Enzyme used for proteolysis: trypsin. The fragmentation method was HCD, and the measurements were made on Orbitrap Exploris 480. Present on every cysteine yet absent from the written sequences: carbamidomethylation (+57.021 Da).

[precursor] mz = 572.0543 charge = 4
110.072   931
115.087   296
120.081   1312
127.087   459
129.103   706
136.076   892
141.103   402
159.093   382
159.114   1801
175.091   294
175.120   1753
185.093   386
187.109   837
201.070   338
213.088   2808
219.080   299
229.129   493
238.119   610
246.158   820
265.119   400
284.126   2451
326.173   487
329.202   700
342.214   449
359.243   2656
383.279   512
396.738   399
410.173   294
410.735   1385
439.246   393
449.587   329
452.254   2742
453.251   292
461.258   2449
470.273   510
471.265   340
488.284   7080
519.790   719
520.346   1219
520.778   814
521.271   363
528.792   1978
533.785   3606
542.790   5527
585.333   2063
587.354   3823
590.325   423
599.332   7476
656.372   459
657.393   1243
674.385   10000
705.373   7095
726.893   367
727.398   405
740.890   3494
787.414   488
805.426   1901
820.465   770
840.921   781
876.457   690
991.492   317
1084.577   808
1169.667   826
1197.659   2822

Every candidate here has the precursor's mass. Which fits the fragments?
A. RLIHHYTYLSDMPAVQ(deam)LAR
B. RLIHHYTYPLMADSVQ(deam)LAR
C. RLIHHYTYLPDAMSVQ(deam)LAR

Best fit: C

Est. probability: 0.99
Ion assignments:
| m/z | ion |
|---|---|
| 674.39 | y6 |
| 599.33 | b9(2+) |
| 705.37 | b11(2+) |
| 488.28 | y4 |
| 542.79 | b8(2+) |
| 587.35 | y5 |
| 533.79 | b8-18(2+) |
| 740.89 | b12(2+) |
| 1197.66 | b9 |
| 213.09 | int(PD) |
| 452.25 | b7-18(2+) |
| 359.24 | y3 |
| 284.13 | int(PDA) |
| 461.26 | b7(2+) |
| 805.43 | y7 |
| 159.11 | int(SV-28) |
| 175.12 | y1 |
| 410.74 | b6(2+) |
| 657.39 | b5 |
| 110.07 | Imm-H |
| 136.08 | Imm-Y |
| 187.11 | int(SV) |
| 1169.67 | a9 |
| 246.16 | y2 |
| 1084.58 | b8 |
| 840.92 | b14-18(2+) |
| 820.47 | b6 |
| 329.20 | b5(2+) |
| 876.46 | y8 |
| 383.28 | b3 |
| 470.27 | y4-18 |
| 229.13 | y2-17 |
| 787.41 | y7-18 |
| 326.17 | int(LPD) |
| 127.09 | b2-17(2+) |
| 656.37 | y6-18 |
| 342.21 | y3-17 |
| 590.33 | b9-18(2+) |
| 265.12 | int(YT) |
| 185.09 | int(PD-28) |
| 201.07 | int(MS-18) |
| 991.49 | y9 |
| 219.08 | int(MS) |